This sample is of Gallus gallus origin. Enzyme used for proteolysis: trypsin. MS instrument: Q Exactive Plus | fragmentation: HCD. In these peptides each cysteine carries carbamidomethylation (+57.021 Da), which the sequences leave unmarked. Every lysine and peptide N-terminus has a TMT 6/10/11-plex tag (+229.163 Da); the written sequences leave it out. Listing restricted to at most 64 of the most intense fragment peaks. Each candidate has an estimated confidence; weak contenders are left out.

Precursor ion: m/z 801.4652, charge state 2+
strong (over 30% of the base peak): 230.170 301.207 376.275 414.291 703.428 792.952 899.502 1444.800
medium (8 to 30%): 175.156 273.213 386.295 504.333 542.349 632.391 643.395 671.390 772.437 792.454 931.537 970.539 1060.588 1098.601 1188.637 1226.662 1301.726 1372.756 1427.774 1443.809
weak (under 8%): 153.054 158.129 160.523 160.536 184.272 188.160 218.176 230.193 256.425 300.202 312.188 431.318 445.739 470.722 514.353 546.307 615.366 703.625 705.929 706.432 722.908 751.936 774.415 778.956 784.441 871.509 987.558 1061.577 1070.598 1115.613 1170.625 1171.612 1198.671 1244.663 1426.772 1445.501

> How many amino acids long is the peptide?
Peptide length = 10 residues.

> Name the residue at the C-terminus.
Lysine (K)

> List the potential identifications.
{"ALQEEVAQQK": "99%"}

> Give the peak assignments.
y1: 376.275
y2: 504.333
y3: 632.391
y4: 703.428
y6: 931.537
y7: 1060.588
y8: 1188.637
y9: 1301.726
b1: 301.207
b2: 414.291
b3: 542.349
b4: 671.390
b6: 899.502
b7: 970.539
b8: 1098.601
b9: 1226.662
y3-NH3: 615.366
y8-H2O: 1170.625
y8-NH3: 1171.612
a1: 273.213
a2: 386.295
a3: 514.353
a4: 643.395
a6: 871.509
a8: 1070.598
precursor-H2O++: 792.454
precursor-NH3++: 792.952
whole tag: 230.170